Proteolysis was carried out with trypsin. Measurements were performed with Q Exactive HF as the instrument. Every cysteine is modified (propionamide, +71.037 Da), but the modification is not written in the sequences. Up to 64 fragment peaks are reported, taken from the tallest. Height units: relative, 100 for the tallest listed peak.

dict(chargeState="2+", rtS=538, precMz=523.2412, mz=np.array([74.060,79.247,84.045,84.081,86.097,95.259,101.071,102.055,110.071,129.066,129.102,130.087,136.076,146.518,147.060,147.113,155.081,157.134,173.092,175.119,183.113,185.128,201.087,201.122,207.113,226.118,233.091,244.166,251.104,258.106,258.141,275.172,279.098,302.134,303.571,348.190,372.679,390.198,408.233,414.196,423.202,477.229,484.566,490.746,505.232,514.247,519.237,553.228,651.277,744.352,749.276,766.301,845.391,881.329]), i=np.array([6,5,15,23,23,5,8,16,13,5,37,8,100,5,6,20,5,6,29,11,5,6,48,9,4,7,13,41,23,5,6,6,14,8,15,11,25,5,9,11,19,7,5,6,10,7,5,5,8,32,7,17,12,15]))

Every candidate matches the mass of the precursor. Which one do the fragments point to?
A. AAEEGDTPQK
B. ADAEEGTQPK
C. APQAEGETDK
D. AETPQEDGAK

Answer: D
b and y ions with a match: 2 for A, 3 for B, 1 for C and 10 for D.

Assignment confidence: 0.99
Interpreted peaks:
74.060: T immonium
84.045: E-H2O immonium
84.081: K-NH3 immonium
101.071: Q immonium
102.055: E immonium
129.102: y1-H2O
130.087: y1-NH3
147.113: y1
173.092: a2
201.087: b2
201.122: y2-NH3
258.141: y3-NH3
275.172: y3
302.134: b3
372.679: y7^2
390.198: y4
414.196: y8-H2O^2
423.202: y8^2
519.237: y5
744.352: y7
845.391: y8
Likely also present: YDDCEGGSK (2+, m/z 522.70): b2 279.098, y5 477.229, y6 651.277, y7 766.301, y8 881.329